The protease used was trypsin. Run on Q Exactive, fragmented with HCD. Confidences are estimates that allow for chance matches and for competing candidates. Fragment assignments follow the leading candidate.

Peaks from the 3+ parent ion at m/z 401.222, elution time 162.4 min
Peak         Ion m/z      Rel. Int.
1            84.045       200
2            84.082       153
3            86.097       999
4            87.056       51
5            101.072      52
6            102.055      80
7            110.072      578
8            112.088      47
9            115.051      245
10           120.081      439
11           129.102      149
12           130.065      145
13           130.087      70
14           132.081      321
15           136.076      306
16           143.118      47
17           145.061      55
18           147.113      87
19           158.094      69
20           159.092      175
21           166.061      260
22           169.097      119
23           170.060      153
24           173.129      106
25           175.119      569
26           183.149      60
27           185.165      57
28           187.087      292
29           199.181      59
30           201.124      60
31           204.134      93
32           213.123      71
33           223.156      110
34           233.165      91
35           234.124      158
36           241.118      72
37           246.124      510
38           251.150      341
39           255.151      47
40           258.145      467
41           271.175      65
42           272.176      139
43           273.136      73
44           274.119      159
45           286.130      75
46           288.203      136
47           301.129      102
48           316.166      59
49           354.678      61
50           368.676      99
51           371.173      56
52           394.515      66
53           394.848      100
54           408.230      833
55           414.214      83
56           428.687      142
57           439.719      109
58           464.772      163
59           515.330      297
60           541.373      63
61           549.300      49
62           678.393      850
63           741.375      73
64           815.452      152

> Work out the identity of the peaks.
86.10 L/I immonium
87.06 N immonium
110.07 H immonium
112.09 R-17 immonium
136.08 Y immonium
158.09 y1-17
159.09 W immonium
175.12 y1
223.16 LH-28 internal
246.12 a2
251.15 LH internal
271.18 y2-17
273.14 HY-28 internal
274.12 b2
288.20 y2
301.13 HY internal
408.23 y6^2
414.21 LHY internal
464.77 y7^2
515.33 y4
549.30 y8-17^2
678.39 y5
815.45 y6

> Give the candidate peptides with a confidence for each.
- SWLHYINLR | 0.99